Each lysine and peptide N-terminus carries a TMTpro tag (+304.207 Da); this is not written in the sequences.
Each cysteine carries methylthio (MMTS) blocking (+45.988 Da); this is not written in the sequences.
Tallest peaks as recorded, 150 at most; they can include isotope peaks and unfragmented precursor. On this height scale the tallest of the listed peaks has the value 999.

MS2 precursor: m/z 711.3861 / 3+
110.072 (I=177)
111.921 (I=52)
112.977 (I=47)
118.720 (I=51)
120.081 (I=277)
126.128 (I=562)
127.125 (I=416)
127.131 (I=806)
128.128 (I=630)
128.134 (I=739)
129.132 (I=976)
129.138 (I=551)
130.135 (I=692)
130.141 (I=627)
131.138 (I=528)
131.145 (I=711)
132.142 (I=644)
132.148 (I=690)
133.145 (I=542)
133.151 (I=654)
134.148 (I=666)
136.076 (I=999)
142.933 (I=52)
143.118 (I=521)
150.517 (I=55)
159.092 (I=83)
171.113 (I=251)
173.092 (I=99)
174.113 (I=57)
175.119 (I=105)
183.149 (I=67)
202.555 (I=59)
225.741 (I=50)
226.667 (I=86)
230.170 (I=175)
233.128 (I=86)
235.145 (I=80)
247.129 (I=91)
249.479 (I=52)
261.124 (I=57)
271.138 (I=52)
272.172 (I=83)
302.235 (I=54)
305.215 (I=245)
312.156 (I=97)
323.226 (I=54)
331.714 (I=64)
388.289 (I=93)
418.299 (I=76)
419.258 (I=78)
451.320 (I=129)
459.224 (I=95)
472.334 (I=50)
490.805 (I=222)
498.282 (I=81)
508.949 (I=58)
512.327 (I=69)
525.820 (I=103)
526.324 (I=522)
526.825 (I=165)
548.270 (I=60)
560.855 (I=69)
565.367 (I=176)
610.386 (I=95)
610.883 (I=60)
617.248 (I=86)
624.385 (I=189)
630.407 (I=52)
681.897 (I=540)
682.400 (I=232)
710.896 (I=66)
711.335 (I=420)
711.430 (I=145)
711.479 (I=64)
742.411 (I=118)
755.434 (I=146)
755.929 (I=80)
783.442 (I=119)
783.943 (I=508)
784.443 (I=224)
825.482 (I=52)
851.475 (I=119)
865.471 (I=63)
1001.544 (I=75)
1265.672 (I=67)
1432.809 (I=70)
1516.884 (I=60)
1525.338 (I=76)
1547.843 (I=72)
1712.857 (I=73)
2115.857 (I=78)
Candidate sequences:
1. NEKAPVDFGYVGID | 0.99
Elemental formula: C85[13C]14H152N18[15N]4O29
Precursor mass error: -3.8 ppm
Protein's organism: Homo sapiens
Precursor neutral mass: 2131.136 Da
Termini: one end was not made by the enzyme
Peak annotations:
| m/z | ion |
|---|---|
| 247.129 | y2 |
| 419.258 | b1 |
| 490.805 | b3^2 |
| 526.324 | b4^2 |
| 624.385 | b6^2 |
| 681.897 | b7^2 |
| 755.434 | b8^2 |
| 783.943 | b9^2 |
| 865.471 | b10^2 |
| 548.270 | y5-H2O |
| 143.118 | internal GI-CO |
| 171.113 | internal GI |
| 312.156 | internal PVD |
| 459.224 | internal PVDF |
| 120.081 | F immonium |
| 136.076 | Y immonium |
| 305.215 | tag ion |
| 126.128 | reporter ion |
| 127.125 | reporter ion |
| 127.131 | reporter ion |
| 128.128 | reporter ion |
| 128.134 | reporter ion |
| 129.132 | reporter ion |
| 129.138 | reporter ion |
| 130.135 | reporter ion |
| 130.141 | reporter ion |
| 131.138 | reporter ion |
| 131.145 | reporter ion |
| 132.142 | reporter ion |
| 132.148 | reporter ion |
| 133.145 | reporter ion |
| 133.151 | reporter ion |
| 134.148 | reporter ion |
| 526.825 | b4^2 isotope |
| 682.400 | b7^2 isotope |
| 755.929 | b8^2 isotope |
| 784.443 | b9^2 isotope |

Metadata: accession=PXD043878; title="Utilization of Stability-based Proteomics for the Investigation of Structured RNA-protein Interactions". Source species: Homo sapiens. Enzyme used for proteolysis: trypsin. Fragmentation was carried out by HCD, with Orbitrap Exploris 480 as the instrument.